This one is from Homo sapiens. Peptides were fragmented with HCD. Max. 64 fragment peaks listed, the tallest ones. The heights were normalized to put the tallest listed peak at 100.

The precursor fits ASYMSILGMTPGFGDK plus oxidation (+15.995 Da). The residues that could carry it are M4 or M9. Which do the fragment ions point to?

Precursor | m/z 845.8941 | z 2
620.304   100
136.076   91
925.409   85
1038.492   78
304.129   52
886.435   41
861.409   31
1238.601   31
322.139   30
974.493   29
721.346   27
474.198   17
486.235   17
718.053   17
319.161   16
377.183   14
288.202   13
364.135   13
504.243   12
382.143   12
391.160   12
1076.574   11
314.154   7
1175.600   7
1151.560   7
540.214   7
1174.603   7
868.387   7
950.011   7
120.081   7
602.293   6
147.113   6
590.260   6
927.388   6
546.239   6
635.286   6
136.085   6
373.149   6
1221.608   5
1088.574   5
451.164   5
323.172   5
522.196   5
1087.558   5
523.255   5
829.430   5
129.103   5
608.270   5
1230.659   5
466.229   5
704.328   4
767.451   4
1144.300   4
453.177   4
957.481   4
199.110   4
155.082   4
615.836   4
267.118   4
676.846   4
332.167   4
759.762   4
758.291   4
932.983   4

y9 at 925.409, y10 at 1038.492 and y12 at 1238.601 can be explained by M9 but not by M4. The modification is assigned to M9: ASYMSILGM(+15.99)TPGFGDK.

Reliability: confident, 99%
Fragment assignments: 620.304: y6 | 136.076: Y immonium | 925.409: y9 | 1038.492: y10 | 304.129: b3-H2O | 861.409: y9-CH4SO | 1238.601: y12 | 322.139: b3 | 974.493: y10-CH4SO | 721.346: y7 | 474.198: int. PGFGD | 319.161: y3 | 364.135: int. SYM-H2O | 382.143: int. SYM | 1175.600: y12-CH4SO+i | 540.214: b5 | 1174.603: y12-CH4SO | 868.387: y8 | 120.081: F immonium | 602.293: y6-H2O | 147.113: y1 | 635.286: b6-H2O | 522.196: b5-H2O | 523.255: y5 | 129.103: y1-H2O | 466.229: y4 | 704.328: y7-NH3 | 453.177: b4 | 155.082: int. PG